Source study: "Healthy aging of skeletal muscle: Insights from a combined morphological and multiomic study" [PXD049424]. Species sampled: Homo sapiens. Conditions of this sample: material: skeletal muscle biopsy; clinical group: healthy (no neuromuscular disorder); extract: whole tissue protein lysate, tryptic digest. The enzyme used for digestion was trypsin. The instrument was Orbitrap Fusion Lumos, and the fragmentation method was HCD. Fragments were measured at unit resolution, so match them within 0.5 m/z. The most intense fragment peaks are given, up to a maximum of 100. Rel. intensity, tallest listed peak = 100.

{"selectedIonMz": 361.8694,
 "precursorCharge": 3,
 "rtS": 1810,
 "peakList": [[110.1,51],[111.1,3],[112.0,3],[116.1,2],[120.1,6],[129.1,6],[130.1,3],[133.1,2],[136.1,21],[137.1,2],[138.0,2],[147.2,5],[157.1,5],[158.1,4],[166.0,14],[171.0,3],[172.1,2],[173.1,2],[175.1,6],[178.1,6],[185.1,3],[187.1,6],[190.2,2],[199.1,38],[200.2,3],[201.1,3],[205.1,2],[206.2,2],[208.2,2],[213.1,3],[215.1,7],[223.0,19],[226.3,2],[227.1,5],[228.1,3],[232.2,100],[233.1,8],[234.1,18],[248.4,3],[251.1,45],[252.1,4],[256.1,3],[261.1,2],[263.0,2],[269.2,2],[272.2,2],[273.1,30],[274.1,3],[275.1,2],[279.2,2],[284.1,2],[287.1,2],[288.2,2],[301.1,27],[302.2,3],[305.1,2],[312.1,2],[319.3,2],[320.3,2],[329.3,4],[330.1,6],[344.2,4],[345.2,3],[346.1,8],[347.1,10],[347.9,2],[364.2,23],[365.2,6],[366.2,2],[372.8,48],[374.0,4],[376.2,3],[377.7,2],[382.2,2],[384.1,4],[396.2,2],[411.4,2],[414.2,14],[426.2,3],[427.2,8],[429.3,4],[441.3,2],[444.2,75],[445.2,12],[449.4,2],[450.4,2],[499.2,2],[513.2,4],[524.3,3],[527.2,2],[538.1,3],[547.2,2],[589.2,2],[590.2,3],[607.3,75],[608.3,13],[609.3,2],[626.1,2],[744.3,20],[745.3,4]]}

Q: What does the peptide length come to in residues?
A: The peptide is 9 residues long.

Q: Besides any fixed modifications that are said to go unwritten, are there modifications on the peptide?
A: Negative.

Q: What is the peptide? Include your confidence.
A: LLLHYPDGR
P(correct): 99%

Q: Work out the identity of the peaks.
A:
- y2, 232.2
- y4, 444.2
- y5, 607.3
- imm(H), 110.1
- y6^2, 372.8
- a2, 199.1
- imm(Y), 136.1
- y6, 744.3
- y4^2, 223.0
- y5 M+1, 608.3
- y4 M+1, 445.2
- y3, 347.1
- y1, 175.1
- b2, 227.1
- y6 M+1, 745.3

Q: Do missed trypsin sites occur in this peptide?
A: No site was missed.

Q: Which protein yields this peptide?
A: Isoform 2 of Sarcalumenin (SRL, Q86TD4-1), residues 66 to 74.